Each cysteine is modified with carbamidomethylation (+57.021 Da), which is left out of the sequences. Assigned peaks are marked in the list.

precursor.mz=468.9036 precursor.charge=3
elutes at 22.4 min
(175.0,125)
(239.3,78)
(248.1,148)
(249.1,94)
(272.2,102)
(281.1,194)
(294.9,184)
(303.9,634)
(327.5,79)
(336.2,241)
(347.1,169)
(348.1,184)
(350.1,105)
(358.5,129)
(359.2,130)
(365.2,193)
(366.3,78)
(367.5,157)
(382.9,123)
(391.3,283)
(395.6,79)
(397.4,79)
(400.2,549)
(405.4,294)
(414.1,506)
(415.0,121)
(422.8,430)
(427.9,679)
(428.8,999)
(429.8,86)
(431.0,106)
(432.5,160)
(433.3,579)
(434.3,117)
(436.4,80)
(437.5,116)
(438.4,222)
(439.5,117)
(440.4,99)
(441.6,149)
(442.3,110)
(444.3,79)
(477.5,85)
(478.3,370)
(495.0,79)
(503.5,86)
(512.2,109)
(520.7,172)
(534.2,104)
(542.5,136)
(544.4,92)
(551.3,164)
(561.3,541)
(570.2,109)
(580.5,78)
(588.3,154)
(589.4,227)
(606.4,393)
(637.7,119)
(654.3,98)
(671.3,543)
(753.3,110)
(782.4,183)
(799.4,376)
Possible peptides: not identified
Precursor neutral mass: 1403.689 Da

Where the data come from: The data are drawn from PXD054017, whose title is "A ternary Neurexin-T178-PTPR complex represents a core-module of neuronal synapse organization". Organisms in this study: Mus musculus and Rattus norvegicus. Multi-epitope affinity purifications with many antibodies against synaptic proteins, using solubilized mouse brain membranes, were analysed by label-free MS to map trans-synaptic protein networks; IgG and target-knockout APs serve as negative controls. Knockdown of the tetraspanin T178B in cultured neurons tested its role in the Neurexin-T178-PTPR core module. Sample details: material: brain membrane fraction; treatment: affinity purification with anti-NXPH1; method: Orbitrap Elite, CID top10. The protease here was trypsin. Fragmented using CID. The fragment scans are low resolution (about ±0.5 m/z).